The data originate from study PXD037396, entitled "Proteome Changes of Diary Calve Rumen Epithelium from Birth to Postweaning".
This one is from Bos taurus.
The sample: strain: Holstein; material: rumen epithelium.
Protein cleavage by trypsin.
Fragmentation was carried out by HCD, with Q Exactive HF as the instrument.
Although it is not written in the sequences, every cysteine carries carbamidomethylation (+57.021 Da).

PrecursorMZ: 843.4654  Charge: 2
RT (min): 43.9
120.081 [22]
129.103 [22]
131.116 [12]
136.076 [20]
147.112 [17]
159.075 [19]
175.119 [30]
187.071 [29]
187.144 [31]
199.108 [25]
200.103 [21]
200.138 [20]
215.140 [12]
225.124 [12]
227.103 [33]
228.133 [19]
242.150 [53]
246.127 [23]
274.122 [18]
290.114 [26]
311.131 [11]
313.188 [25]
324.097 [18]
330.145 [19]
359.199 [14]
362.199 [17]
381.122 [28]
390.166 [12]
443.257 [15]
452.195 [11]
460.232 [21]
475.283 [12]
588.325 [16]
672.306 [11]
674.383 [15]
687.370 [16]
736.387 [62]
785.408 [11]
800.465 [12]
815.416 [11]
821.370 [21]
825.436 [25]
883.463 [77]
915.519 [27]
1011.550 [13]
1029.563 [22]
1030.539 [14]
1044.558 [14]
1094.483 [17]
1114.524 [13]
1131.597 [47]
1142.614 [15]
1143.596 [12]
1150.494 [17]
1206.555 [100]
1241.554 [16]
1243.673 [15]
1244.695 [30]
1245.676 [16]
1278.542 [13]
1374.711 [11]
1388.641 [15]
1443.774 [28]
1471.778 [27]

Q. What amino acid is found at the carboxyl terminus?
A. Arginine, i.e. R.

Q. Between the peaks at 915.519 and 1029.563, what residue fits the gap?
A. A difference of 114.044 is observed; it matches asparagine (N), residue mass 114.043.

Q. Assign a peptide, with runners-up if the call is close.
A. TIPMTINDIVKPGMR (90%)

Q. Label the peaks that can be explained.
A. [(175.119, "y1"), (187.144, "a2"), (215.140, "b2"), (330.145, "int(PMT)"), (460.232, "y4"), (588.325, "y5"), (736.387, "y13 2+"), (915.519, "y8"), (1011.550, "y9-H2O"), (1029.563, "y9"), (1142.614, "y10"), (1243.673, "y11"), (1374.711, "y12"), (1471.778, "y13")]
Probably co-isolated: LQAQLSELQAQLSQK (2+, m/z 842.97): y1 147.112, b2 242.150, b3 313.188, y4 475.283, y6 674.383, y9 1044.558, y10 1131.597, y13 1443.774